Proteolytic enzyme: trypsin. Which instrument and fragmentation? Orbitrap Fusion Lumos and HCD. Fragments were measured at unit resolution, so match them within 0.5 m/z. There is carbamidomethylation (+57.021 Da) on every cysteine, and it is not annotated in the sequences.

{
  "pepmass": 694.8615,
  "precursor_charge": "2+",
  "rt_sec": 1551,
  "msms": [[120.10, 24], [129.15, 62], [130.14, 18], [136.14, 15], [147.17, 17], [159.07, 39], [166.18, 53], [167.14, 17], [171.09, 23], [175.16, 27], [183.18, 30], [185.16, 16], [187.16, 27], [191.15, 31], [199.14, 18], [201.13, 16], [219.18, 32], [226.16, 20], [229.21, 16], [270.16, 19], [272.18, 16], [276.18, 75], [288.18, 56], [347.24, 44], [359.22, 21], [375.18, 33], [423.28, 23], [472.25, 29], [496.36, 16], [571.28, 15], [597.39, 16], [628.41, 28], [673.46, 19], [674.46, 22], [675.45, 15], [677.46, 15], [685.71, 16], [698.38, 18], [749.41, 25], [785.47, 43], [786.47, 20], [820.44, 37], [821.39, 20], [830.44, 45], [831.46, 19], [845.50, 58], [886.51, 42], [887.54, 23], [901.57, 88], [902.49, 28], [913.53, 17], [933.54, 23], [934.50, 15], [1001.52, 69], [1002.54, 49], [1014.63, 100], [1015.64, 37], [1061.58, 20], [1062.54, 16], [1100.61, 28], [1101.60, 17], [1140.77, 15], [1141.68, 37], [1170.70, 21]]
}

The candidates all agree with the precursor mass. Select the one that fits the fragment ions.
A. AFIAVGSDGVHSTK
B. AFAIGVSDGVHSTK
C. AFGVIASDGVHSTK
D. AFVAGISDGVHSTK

Final answer: C, AFGVIASDGVHSTK. For the b and y ions, the match counts are 9 for A, 8 for B, 12 for C and 8 for D.

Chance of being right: 99%
Assignments: {"1014.63": "y10", "901.57": "y9", "276.18": "b3", "129.15": "y1-H2O", "830.44": "y8", "347.24": "a4", "1141.68": "b12", "1015.64": "y10 iso1", "375.18": "b4", "219.18": "b2", "191.15": "a2", "472.25": "y4", "628.41": "y6", "902.49": "y9 iso1", "120.10": "imm F", "1170.70": "y12", "831.46": "y8 iso1", "147.17": "y1", "201.13": "b2-H2O", "571.28": "y5"}